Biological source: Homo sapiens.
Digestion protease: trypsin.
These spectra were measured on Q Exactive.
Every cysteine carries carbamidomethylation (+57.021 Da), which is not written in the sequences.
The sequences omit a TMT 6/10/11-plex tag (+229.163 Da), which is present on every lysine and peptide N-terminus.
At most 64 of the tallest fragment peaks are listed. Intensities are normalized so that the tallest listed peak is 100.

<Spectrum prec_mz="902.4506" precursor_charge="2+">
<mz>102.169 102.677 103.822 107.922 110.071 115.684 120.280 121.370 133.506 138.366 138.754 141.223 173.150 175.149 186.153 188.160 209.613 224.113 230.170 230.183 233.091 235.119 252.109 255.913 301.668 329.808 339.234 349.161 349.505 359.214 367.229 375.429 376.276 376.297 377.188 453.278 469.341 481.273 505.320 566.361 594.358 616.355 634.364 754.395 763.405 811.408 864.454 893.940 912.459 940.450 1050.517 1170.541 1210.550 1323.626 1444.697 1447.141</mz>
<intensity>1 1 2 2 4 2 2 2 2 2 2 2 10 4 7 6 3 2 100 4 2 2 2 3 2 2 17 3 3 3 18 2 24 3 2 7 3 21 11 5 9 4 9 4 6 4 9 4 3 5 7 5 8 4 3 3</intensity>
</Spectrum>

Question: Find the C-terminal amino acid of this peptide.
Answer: K, that is, lysine.

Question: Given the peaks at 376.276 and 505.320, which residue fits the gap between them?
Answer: The distance between the peaks is 129.044, which fits the residue mass of glutamate (E), 129.043.

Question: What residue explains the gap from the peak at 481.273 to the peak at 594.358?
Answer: Observed 113.085, residue mass 113.084, matched to leucine or isoleucine (L/I).

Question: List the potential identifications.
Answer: HNLCGETEEEK, 0.99

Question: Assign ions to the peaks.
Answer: tag ion = 230.170, y1 = 376.276, b2 = 481.273, b1 = 367.229, a1 = 339.234, y2 = 505.320, y5 = 864.454, b3 = 594.358, y3 = 634.364, y8 = 1210.550, a2 = 453.278, y7 = 1050.517, y4 = 763.405, b6 = 940.450, a3 = 566.361, b8 = 1170.541, y9 = 1323.626, y3-H2O = 616.355, immonium H = 110.071, b5 = 811.408, precursor-NH3 2+ = 893.940, b4 = 754.395, a6 = 912.459

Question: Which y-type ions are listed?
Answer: y1, y2, y3, y4, y5, y7, y8 and y9.